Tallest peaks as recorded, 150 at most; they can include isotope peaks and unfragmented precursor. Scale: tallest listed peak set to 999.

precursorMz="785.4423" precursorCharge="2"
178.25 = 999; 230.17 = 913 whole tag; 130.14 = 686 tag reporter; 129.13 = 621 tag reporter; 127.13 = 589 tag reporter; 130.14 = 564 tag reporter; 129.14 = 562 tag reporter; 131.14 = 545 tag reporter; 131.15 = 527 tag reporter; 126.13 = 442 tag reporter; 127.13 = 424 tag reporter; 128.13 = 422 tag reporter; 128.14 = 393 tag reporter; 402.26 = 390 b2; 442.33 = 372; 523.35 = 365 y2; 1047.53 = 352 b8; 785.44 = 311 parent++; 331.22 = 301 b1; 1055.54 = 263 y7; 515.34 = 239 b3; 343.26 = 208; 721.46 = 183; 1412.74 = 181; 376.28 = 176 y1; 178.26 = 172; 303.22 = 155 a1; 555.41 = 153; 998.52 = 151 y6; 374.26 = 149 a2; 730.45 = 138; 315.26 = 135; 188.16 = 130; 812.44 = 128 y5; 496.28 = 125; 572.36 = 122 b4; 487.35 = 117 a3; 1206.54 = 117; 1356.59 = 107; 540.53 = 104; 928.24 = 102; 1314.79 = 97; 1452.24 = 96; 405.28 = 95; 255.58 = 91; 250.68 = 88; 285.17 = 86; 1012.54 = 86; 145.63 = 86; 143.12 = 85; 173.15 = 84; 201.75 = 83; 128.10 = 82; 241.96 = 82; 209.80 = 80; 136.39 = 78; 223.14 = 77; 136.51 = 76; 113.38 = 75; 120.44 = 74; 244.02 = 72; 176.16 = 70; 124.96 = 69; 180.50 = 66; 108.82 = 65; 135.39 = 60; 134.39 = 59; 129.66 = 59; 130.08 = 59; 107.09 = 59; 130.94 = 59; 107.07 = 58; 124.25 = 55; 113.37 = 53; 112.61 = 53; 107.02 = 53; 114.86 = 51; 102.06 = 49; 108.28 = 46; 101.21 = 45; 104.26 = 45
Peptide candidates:
- [TMT6plex]-TALGWSSDFK[TMT6plex], near certain
Modifications: a TMT 6/10/11-plex tag on the N-terminus and a TMT 6/10/11-plex tag on K10
Formula: C67[13C]8H114N14[15N]2O20
Precursor mass error: +6.1 ppm
Explained intensity: 62%
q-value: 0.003

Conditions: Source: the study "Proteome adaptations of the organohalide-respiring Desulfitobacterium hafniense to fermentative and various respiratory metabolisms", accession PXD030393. The sample comes from Desulfitobacterium hafniense DCB-2. Digestion protease: trypsin. Fragment spectra were generated by HCD and measured on Orbitrap Fusion Lumos.